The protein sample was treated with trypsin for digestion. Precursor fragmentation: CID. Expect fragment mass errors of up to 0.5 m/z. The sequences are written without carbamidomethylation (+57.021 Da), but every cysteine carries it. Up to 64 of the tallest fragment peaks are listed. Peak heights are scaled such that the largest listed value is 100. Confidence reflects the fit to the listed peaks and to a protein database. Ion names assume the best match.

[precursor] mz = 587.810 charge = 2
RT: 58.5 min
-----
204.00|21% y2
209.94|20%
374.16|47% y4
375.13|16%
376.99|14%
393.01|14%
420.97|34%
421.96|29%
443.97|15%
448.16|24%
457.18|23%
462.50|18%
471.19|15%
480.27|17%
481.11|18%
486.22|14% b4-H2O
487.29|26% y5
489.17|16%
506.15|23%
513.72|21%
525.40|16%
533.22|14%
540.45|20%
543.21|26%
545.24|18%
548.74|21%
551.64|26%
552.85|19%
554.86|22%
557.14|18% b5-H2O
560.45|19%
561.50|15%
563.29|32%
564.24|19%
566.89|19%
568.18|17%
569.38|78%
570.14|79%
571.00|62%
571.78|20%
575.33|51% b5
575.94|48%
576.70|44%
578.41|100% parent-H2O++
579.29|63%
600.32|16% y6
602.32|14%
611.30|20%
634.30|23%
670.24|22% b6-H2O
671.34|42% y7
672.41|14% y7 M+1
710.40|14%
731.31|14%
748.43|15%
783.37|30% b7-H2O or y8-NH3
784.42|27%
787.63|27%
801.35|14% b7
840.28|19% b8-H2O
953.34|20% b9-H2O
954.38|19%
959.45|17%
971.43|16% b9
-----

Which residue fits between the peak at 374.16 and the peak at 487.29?
gap=113.13; residue=leucine or isoleucine (L/I); residue mass=113.08

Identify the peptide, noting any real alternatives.
- ENMEALIGIGK (prob. 99%)